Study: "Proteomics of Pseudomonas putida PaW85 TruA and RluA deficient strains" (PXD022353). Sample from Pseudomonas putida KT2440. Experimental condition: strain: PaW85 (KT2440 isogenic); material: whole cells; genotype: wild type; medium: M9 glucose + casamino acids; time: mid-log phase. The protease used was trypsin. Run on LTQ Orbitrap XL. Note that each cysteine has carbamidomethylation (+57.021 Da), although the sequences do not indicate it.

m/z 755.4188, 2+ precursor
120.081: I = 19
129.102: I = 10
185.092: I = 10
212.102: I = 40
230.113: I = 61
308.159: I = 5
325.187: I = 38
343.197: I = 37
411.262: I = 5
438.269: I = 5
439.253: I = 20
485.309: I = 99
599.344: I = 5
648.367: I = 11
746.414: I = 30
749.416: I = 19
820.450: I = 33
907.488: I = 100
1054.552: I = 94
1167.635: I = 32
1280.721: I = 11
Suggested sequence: QTLLFSATYPAGIK
Chance of being right: 99%
Modifications: none; Elemental formula: C71H112N16O20; Calculated monoisotopic mass: 1508.8239 Da; Precursor error: -0.6 ppm; Bonds covered: 8 of 13; Source protein: ATP-dependent RNA helicase, specific for 23S rRNA (dbpA, Q88D75); Position in protein: 182-195
Fragment assignments:
485.309	y5
648.367	y6
749.416	y7
820.450	y8
907.488	y9
1054.552	y10
1167.635	y11
1280.721	y12
230.113	b2
343.197	b3
129.102	y1-H2O
212.102	b2-H2O
325.187	b3-H2O
438.269	b4-H2O
439.253	b4-NH3
746.414	prec-H2O(2+)
120.081	Imm-F